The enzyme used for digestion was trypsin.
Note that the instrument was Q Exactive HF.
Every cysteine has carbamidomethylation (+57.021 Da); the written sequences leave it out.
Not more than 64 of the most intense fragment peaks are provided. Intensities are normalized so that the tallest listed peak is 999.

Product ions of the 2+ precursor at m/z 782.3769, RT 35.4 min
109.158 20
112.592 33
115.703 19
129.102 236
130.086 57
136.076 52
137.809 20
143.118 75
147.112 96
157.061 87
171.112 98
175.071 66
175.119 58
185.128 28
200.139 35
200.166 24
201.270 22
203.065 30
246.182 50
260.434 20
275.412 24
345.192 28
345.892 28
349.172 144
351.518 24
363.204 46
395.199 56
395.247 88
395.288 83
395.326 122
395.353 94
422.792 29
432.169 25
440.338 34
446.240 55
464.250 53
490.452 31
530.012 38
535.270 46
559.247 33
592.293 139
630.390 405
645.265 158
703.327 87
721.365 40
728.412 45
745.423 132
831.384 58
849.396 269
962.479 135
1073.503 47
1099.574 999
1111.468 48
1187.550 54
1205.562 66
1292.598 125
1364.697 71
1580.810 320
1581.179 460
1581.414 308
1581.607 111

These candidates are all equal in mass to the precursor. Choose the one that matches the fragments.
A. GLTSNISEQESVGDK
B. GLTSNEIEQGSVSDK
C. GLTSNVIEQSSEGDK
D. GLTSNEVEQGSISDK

Answer: B
Series b and y, matched ions: 4 for A, 9 for B, 4 for C and 6 for D.

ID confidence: 0.99
Explained peaks:
147.112	y1
349.172	y3
535.270	y5
592.293	y6
849.396	y8
962.479	y9
1205.562	y11
1292.598	y12
171.112	b2
129.102	y1-18
130.086	y1-17
703.327	y7-17
831.384	y8-18
1073.503	y10-18
1187.550	y11-18
143.118	a2
432.169	internal TSNE